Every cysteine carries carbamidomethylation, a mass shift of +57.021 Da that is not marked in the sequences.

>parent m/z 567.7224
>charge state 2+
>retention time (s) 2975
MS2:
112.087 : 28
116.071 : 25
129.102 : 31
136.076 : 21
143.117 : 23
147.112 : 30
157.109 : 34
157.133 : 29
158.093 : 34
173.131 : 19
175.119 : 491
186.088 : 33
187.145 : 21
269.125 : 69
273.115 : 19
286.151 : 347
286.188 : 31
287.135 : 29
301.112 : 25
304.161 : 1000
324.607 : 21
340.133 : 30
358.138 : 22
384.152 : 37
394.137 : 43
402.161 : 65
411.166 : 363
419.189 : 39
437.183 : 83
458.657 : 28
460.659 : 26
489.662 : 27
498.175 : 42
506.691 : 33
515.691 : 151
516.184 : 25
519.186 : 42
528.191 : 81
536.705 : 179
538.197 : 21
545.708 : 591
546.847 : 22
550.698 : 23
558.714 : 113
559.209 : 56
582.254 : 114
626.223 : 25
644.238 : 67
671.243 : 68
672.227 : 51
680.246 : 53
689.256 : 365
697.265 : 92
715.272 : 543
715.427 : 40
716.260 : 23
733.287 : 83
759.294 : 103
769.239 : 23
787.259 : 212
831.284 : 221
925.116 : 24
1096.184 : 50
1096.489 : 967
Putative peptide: TLGQDYDER + a calcium ion in place of two protons (+37.947 Da) (site open)
Estimated confidence: high, 90%
Lower-ranked matches: n/a
Source protein: Prohibitin-2 (PHB2, P50085)
Residues: 140-148
Organism: Saccharomyces cerevisiae
Assignments:
y(1): 175.119
y(2): 304.161
y(3): 419.189
y(4): 582.254
y(7)^2+: 460.659
b(6): 716.260
b(7): 831.284
y(1)-H2O: 157.109
y(1)-NH3: 158.093
y(2)-H2O: 286.151
y(2)-NH3: 287.135
y(3)-NH3: 402.161
a(2): 187.145
precursor-H2O^2+: 558.714
precursor-NH3^2+: 559.209
imm. R-NH3: 112.087
imm. Y: 136.076

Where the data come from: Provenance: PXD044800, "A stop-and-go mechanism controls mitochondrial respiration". This one is from Saccharomyces cerevisiae. Sample conditions: material: mitochondria. The protease used was trypsin. Spectrometer: Orbitrap Exploris 480.